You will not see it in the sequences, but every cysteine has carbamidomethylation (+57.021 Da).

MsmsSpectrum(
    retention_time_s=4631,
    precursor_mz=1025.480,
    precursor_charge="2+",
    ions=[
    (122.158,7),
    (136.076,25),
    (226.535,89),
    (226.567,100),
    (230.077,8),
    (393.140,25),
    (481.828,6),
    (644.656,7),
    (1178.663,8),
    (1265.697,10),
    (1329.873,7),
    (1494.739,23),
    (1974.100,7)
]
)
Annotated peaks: 1178.663 is y10+ | 1265.697 is y11+ | 1494.739 is y14+ | 230.077 is b2+ | 393.140 is b3+ | 136.076 is imm(Y)
What it could be: {"NDYYGGDSASLNLTQLYR": "90%"}
Formula: C89H132N24O32
Theoretical neutral mass: 2048.9439 Da
Explained intensity: 31%
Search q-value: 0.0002
Observed mass: 2048.945 Da
Order taken from the database: N1-D2, G5-D7, A9-R18

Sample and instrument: The sample under study is from Fomitopsis pinicola. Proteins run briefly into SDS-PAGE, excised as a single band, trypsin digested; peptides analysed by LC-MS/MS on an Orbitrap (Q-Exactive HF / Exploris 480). Enzyme used for proteolysis: trypsin. Mass spectrometer used: Orbitrap Exploris 480.